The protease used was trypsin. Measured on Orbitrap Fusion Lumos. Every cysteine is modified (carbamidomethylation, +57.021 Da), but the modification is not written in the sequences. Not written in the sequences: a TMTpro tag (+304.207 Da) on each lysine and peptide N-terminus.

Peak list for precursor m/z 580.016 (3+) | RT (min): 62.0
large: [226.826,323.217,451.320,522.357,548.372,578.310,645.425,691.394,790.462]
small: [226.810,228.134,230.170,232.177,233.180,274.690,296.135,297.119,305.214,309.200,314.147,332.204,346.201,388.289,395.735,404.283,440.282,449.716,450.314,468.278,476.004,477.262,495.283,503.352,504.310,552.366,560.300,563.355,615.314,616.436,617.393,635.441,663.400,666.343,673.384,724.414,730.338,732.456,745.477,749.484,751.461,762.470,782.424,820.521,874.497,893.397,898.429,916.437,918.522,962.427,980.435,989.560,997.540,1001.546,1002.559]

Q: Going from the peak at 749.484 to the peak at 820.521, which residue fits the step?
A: Taking the difference yields 71.037, in agreement with alanine (A), residue mass 71.037.

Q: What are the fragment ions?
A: 451.320 -> y1, 522.357 -> y2, 635.441 -> y3, 749.484 -> y4, 820.521 -> y5, 477.262 -> b2, 578.310 -> b3, 691.394 -> b4, 790.462 -> b5, 918.522 -> b6, 989.560 -> b7, 732.456 -> y4-17, 560.300 -> b3-18, 673.384 -> b4-18, 663.400 -> a4, 762.470 -> a5, 228.134 -> VQ internal, 314.147 -> QAN internal, 305.214 -> intact tag

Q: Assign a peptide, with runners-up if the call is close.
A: GDTLVQANLAK (prob. 99%)
Looks chimeric with: YM(ox)DYSLPPK (3+, m/z 579.98): 548.372 -> y2, 615.314 -> b2, 645.425 -> y3, 730.338 -> b3, 893.397 -> b4, 980.435 -> b5